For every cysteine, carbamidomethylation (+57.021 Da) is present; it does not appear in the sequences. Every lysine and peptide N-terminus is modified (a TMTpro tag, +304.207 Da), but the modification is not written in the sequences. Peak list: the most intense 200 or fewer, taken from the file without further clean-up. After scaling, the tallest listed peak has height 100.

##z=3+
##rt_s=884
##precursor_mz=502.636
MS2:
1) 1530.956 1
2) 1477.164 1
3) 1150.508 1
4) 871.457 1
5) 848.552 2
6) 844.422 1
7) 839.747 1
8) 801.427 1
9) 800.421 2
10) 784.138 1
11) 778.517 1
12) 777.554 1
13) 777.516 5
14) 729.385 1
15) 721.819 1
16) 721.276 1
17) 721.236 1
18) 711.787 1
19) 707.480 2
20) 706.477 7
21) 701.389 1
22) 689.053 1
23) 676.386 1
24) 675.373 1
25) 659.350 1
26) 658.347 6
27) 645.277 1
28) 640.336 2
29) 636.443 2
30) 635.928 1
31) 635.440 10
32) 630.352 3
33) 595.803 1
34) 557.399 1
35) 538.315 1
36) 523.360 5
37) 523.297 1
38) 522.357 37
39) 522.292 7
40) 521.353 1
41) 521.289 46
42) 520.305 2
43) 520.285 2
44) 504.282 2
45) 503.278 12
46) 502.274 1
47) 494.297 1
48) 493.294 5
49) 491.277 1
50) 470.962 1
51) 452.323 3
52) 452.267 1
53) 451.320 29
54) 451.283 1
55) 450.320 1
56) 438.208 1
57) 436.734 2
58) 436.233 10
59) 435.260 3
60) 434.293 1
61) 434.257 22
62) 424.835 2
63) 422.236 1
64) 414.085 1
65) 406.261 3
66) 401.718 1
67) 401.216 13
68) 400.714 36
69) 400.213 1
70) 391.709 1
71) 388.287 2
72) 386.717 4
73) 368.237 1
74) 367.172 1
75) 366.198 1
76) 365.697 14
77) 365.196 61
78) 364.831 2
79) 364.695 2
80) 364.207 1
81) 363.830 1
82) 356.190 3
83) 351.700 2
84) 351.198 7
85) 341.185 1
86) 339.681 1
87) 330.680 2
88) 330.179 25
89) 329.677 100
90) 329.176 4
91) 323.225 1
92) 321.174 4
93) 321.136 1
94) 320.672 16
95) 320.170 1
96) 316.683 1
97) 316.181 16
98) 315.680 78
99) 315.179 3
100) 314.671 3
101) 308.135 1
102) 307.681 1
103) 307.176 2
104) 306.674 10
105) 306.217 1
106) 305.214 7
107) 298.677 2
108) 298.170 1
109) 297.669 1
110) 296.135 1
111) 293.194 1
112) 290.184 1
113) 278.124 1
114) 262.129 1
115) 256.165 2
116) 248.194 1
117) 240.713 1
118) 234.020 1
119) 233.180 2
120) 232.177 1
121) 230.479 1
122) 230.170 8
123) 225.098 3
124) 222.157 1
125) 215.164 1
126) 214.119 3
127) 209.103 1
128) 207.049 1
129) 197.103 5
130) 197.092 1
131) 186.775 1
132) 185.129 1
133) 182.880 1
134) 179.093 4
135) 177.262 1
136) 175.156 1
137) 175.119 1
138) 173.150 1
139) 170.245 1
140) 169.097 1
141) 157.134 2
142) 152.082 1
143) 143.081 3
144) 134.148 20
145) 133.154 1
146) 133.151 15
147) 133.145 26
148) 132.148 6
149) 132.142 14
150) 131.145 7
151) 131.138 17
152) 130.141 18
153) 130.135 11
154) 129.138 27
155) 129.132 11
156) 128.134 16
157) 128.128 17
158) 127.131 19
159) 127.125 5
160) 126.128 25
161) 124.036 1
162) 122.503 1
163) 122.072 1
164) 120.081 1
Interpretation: ESHAAALAK (confident)
Mods: only the fixed ones
Molecular formula: C54[13C]14H114N14[15N]4O19
Calculated monoisotopic mass: 1504.8859 Da
Backbone bonds with an ion: 8 of 8
Annotation:
126.13  reporter ion
127.13  reporter ion
127.13  reporter ion
128.13  reporter ion
128.13  reporter ion
129.13  reporter ion
129.14  reporter ion
130.14  reporter ion
130.14  reporter ion
131.14  reporter ion
131.15  reporter ion
132.14  reporter ion
132.15  reporter ion
133.15  reporter ion
133.15  reporter ion
133.15  reporter ion
134.15  reporter ion
143.08  int. AA
157.13  int. AL-CO
185.13  int. AL
197.10  int. SH-CO
209.10  int. HA
214.12  int. AAA
225.10  int. SH
256.17  int. AAL
278.12  int. SHA-H2O
296.14  int. SHA
305.21  cleaved tag
306.22  cleaved tag M+1
320.67  b3-H2O++
321.17  b3-H2O++ M+1
329.68  b3++
330.18  b3++ M+1
330.68  b3++ M+2
356.19  b4-H2O++
365.20  b4++
365.70  b4++ M+1
366.20  b4++ M+2
367.17  int. SHAA
391.71  b5-H2O++
400.71  b5++
401.22  b5++ M+1
401.72  b5++ M+2
406.26  a1
434.26  b1
434.29  y1-NH3
435.26  b1 M+1
436.23  b6++
436.73  b6++ M+1
451.32  y1
452.32  y1 M+1
493.29  a2
494.30  a2 M+1
521.29  b2
522.29  b2 M+1
522.36  y2
523.30  b2 M+2
523.36  y2 M+1
630.35  a3
635.44  y3
636.44  y3 M+1
640.34  b3-H2O
658.35  b3
659.35  b3 M+1
701.39  a4
706.48  y4
707.48  y4 M+1
729.39  b4
777.52  y5
778.52  y5 M+1
800.42  b5
801.43  b5 M+1
848.55  y6
871.46  b6

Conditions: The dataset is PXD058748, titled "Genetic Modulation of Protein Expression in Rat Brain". The sample was taken from Rattus norvegicus. Proteolytic enzyme: trypsin. Instrument: Orbitrap Fusion, HCD.